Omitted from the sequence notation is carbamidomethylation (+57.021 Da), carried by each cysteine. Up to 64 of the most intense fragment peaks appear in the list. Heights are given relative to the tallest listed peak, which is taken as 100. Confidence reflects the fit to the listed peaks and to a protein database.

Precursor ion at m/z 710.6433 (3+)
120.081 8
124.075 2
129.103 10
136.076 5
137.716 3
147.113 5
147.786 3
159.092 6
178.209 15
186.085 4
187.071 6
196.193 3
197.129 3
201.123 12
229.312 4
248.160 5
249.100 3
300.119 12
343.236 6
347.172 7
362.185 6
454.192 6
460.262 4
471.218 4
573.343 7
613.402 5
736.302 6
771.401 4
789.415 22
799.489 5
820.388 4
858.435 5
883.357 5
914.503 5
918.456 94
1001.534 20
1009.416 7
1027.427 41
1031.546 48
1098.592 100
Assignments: 147.113 y(1) +K, 248.160 y(2) +T, 736.302 y(6), 883.357 y(7) +F, 1027.427 y(9) +GS, 187.071 b(2) +GE, 471.218 b(5) +VNA, 129.103 y(1)-18, 1009.416 y(9)-18, 454.192 b(5)-17, 120.081 immonium F
Match: GEVNAADAFDIGSFDEEDTK
Conf.: fairly confident, 90%
Also possible: -
Explained intensity: 20% | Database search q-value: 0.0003 | Neutral mass: 2128.908 Da | Residues whose order the peaks leave open: G1-E2, V3-A5, A6-I11, G12-S13, D15-D18

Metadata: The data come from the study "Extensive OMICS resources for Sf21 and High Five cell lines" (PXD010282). The study's record names Spodoptera frugiperda and Trichoplusia ni. enzyme=trypsin. Charge deconvolution was applied to those fragments whose charge was readable.